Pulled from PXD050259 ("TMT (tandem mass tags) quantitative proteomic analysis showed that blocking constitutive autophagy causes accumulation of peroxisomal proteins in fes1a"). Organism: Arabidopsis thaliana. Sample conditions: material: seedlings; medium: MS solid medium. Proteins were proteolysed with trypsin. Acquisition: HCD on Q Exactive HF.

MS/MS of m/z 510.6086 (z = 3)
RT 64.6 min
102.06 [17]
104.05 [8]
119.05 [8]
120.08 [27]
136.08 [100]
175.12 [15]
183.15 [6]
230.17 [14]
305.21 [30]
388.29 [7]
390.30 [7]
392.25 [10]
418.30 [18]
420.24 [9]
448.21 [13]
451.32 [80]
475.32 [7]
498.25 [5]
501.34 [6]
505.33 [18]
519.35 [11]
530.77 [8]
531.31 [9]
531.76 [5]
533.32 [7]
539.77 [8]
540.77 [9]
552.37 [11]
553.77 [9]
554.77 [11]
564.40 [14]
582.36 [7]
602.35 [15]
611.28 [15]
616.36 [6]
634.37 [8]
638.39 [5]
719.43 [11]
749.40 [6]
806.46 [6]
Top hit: [TMTpro]-SLVDSLYGTDR
ID confidence: confident, 99%
Also possible: none in contention
Mods: a TMTpro tag on the N-terminus
Chemical formula: C60[13C]7H109N15[15N]2O23
Theoretical neutral mass: 1528.8058 Da
Intensity explained: 37%
Bonds covered: 7 of 10
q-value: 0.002
Precursor neutral mass: 1528.804 Da
Order taken from the database: V3-D4, G8-D10
Labelled peaks: imm(Y) (136.08) | intact tag (305.21) | b2 (505.33) | y1 (175.12) | y5 (611.28) | y4 (448.21) | b4 (719.43) | b1 (392.25) | b5 (806.46)